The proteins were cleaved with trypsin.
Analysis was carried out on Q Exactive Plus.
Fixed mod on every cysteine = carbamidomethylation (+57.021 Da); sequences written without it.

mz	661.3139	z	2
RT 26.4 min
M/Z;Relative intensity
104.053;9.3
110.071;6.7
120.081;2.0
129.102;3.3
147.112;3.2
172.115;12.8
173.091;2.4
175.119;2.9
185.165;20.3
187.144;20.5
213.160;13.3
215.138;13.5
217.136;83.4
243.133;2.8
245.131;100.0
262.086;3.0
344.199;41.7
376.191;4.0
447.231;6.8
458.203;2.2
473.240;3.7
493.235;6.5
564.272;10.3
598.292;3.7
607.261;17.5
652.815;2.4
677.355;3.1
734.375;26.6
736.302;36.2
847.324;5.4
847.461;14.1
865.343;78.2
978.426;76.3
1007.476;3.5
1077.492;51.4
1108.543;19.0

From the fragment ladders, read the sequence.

The neutral mass calculated from the precursor m/z 661.3139 and charge 2+ is 1320.613 Da.

The y-ion series, read from the C-terminus, with a start of 19.018 (water plus a proton):
y1 175.119: +156.101 = R
y3 376.191: +201.072 = a gap consistent with N + S
y4 447.231: +71.040 = A
y5 607.261: +160.030 = C(+57.02)
y6 736.302: +129.041 = E
y7 865.343: +129.041 = E
y8 978.426: +113.083 = L/I
y9 1077.492: +99.066 = V
Taking the last y ion from MH+ leaves 244.13 = a gap consistent with F + P, or L/I + M

b series, reading in from the N-terminus, initial value a proton (1.007):
b2 245.131: +244.124 = a gap consistent with F + P, or L/I + M
b3 344.199: +99.068 = V

Sequence with mass gaps: {244.124}VLEECA{201.072}R. Any L could be I.

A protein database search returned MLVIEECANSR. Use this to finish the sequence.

ML accounts for the 244.124 gap (calc. 244.125).
NS accounts for the 201.072 gap (calc. 201.075).
The whole peptide comes to 1320.617 Da, against 1320.613 measured.

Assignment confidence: high, 99%
Matched peaks: 245.13 b2; 217.14 a2; 865.34 y7; 978.43 y8; 1077.49 y9; 344.20 b3; 736.30 y6; 185.17 int(LV-CO); 607.26 y5; 215.14 int(IE-CO); 213.16 int(LV); 104.05 immonium M; 447.23 y4; 376.19 y3; 175.12 y1; 243.13 int(IE)